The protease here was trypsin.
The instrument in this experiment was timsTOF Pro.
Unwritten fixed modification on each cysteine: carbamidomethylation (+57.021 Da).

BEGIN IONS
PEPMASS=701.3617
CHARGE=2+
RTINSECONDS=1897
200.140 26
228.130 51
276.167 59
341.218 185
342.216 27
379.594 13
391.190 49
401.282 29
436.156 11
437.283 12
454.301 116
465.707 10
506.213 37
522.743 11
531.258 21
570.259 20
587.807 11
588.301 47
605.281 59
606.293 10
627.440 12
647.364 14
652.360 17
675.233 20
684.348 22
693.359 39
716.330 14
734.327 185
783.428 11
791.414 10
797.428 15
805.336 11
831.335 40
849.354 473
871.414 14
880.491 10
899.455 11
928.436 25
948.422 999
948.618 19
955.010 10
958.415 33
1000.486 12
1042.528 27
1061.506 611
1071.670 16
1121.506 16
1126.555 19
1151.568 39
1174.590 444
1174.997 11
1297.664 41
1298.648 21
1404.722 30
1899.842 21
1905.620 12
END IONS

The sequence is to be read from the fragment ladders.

Precursor m/z 701.3617 at 2+ works out to 1400.709 Da neutral mass.

Stepping through the y ions from the C-terminus, beginning from water plus a proton (19.018):
y2 276.167: +257.149 = a mass that would fit E + K, or R + T
y3 391.190: +115.023 = D
y4 506.213: +115.023 = D
y5 605.281: +99.068 = V
y6 734.327: +129.046 = E
y7 849.354: +115.027 = D
y8 948.422: +99.068 = V
y9 1061.506: +113.084 = L/I
y10 1174.590: +113.084 = L/I
From the end of the y ladder to the whole peptide (MH+): 227.13 = a mass that would fit A + R, or L/I + N, or Q + V

Beginning at a proton (1.007), read the b ions from the N-terminus:
b2 228.130: +227.123 = a mass that would fit A + R, or L/I + N, or Q + V
b3 341.218: +113.088 = L/I
b4 454.301: +113.083 = L/I
b ion 797.428: +343.127 = residues left unassigned
b ion 1126.555: +329.127 = residues left unassigned
Mass difference, last b ion to MH+ minus H2O: 257.15 = a mass that would fit E + K, or R + T

The steps fix [227.123]LLVDEVDD[257.149], where a mass stands for residues that they leave open. L is written for L/I.

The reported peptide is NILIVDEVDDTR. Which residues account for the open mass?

- NI: calculated 227.127, observed 227.123
- TR: calculated 257.149, observed 257.149
Calculated mass 1400.715 Da; observed 1400.709 Da.

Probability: 99%
Identified fragments:
- y2, 276.167
- y3, 391.190
- y4, 506.213
- y5, 605.281
- y6, 734.327
- y7, 849.354
- y8, 948.422
- y9, 1061.506
- y9++, 531.258
- y10, 1174.590
- y10++, 587.807
- b2, 228.130
- b3, 341.218
- b4, 454.301
- b7, 797.428
- b10, 1126.555
- y6-H2O, 716.330
- y7-H2O, 831.335
- y8-H2O++, 465.707
- y9-NH3++, 522.743
- b4-NH3, 437.283
- a2, 200.140